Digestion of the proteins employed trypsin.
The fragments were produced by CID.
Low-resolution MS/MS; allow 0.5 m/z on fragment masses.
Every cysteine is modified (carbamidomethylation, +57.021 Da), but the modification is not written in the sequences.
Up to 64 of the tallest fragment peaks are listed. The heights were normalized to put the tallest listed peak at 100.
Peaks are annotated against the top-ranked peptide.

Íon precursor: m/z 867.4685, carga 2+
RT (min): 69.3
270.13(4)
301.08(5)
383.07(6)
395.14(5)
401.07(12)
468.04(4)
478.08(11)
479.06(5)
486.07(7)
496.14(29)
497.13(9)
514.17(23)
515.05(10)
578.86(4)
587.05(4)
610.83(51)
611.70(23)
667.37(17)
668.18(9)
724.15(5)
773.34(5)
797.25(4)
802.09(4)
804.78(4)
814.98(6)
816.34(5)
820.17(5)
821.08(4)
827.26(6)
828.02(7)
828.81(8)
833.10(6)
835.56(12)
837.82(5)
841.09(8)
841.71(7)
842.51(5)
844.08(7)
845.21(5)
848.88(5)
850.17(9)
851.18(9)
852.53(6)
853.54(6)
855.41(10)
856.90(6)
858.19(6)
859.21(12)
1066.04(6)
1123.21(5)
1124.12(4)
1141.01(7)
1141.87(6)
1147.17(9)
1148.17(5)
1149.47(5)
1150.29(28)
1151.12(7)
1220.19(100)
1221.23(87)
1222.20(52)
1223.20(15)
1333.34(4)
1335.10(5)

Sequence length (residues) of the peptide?
The peptide is 15 residues long.

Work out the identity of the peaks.
1220.19,y(10)
610.83,y(10)^2
667.37,y(11)^2 +L
401.07,b(4)
514.17,b(5) +L
270.13,b(3)-H2O
383.07,b(4)-H2O
496.14,b(5)-H2O
797.25,b(8)-H2O
486.07,a(5)
859.21,parent-NH3^2
497.13,b(5)-H2O+i
515.05,b(5)+i
1221.23,y(10)+i

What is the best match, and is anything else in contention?
TSVLLPGFQQDLIM[Oxidation]R (very high, 99%)

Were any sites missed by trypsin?
The peptide contains none.